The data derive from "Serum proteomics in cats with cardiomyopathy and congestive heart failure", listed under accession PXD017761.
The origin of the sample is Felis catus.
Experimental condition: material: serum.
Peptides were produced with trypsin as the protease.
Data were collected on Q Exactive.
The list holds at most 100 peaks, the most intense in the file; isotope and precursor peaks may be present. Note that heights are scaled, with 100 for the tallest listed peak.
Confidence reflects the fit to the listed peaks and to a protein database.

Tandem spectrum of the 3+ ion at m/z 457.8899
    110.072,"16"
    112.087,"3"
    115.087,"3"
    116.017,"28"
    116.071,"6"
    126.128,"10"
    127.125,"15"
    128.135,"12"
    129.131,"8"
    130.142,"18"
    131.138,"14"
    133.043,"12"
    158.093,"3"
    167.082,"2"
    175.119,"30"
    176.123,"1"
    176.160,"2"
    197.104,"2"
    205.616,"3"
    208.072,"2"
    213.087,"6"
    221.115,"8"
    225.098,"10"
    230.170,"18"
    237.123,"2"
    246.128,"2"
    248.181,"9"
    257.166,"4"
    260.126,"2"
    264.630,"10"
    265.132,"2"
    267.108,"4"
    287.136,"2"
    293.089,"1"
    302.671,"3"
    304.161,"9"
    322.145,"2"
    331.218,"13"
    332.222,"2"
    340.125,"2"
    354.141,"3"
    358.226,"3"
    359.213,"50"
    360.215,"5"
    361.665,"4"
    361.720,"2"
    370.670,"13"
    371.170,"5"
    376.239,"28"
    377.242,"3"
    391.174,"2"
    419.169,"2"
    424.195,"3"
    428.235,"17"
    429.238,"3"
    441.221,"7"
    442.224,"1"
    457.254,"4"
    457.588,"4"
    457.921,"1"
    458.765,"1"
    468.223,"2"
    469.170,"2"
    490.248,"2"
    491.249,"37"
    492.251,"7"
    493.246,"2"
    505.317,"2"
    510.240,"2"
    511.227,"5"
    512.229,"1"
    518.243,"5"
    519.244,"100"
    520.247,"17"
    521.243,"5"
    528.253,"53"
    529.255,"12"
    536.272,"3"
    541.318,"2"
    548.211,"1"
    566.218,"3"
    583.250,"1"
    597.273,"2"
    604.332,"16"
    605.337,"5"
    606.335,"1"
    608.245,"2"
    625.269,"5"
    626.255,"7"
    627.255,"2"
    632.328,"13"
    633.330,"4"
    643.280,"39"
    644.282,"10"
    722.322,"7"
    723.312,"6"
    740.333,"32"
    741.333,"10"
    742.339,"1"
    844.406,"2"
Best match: [TMT6plex]-EC[Carbamidomethyl]IPN[Deamidated]SHER (99%)
Mods: a TMT 6/10/11-plex tag on the N-terminus, carbamidomethylation on C2 and deamidation on N5
Chemical formula: C53[13C]4H91N16[15N]O20S
Intensity explained: 81%
Bond coverage: 8 of 8
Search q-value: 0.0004
Protein: Serotransferrin (TF, A0ABI7XZV6)
Residues: 534-542
Organism: Felis catus
Stretches of unproven order: none
Fragment annotation: imm. H at 110.072, imm. R-NH3 at 112.087, tag reporter at 126.128, tag reporter at 127.125, tag reporter at 128.135, tag reporter at 129.131, tag reporter at 130.142, tag reporter at 131.138, imm. C(cam) at 133.043, y_1-NH3 at 158.093, y_1 at 175.119, y_1 isotope at 176.123, int SH-CO at 197.104, int PN[Deamidated] at 213.087, y_3++ at 221.115, int SH at 225.098, whole tag at 230.170, y_4++ at 264.630, y_4++ isotope at 265.132, int HE at 267.108, y_2-NH3 at 287.136, y_2 at 304.161, y_5++ at 322.145, a_1 at 331.218, a_1 isotope at 332.222, int N[Deamidated]SH at 340.125, int SHE at 354.141, b_1 at 359.213, b_1 isotope at 360.215, y_6-H2O++ at 361.665, y_6++ at 370.670, y_6++ isotope at 371.170, y_3-NH3 at 424.195, y_3 at 441.221, y_3 isotope at 442.224, int N[Deamidated]SHE at 469.170, a_2 at 491.249, a_2 isotope at 492.251, y_4-H2O at 510.240, y_4-NH3 at 511.227, y_4-NH3 isotope at 512.229, b_2 at 519.244, b_2 isotope at 520.247, y_4 at 528.253, y_4 isotope at 529.255, int PN[Deamidated]SHE at 566.218, a_3 at 604.332, a_3 isotope at 605.337, a_3 2nd isotope at 606.335, y_5-H2O at 625.269, y_5-NH3 at 626.255, y_5-NH3 isotope at 627.255, b_3 at 632.328, b_3 isotope at 633.330, y_5 at 643.280, y_5 isotope at 644.282, y_6-H2O at 722.322, y_6-NH3 at 723.312, y_6 at 740.333, y_6 isotope at 741.333, y_6 2nd isotope at 742.339, b_5 at 844.406